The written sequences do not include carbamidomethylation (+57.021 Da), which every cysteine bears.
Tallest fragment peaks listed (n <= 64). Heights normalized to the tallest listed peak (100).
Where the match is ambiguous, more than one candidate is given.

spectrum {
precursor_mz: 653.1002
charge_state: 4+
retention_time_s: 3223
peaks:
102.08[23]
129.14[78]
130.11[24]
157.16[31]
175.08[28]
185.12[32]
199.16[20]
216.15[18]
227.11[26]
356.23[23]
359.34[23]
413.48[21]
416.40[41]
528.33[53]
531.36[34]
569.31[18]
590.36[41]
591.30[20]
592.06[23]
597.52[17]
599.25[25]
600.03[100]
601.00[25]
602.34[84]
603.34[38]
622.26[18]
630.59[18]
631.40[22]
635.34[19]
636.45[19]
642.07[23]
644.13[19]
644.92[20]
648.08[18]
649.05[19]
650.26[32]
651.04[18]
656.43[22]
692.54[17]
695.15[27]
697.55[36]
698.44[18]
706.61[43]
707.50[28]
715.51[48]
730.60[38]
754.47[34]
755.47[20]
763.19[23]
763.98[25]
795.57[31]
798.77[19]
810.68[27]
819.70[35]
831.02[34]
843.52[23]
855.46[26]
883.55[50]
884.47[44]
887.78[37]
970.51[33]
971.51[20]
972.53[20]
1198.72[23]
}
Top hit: [Acetyl]-AQTVQNVTLSLTLPITCHICLGK
Reliability: 0.90
Runners-up: none
Modifications: acetylation on the N-terminus
Formula: C113H193N31O35S2
Mass error: +0.0 ppm
Explained intensity: 17%
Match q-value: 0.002
From protein: ORC ubiquitin ligase 1 (Obi1, Q8K2Y0)
Protein positions: 2-24
Species: Mus musculus
Measured neutral mass: 2608.372 Da
Fragment ions:
| m/z | ion |
|---|---|
| 129.14 | y1-H2O+ |
| 590.36 | y5+ |
| 591.30 | y5+ 13C |
| 599.25 | b11++ |
| 650.26 | b12++ |
| 656.43 | y11++ or a6+ |
| 697.55 | b13-H2O++ |
| 706.61 | b13++ |
| 1198.72 | y10+ |

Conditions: Taxon: Mus musculus. Digest: trypsin. Fragment m/z values are accurate only to about 0.5.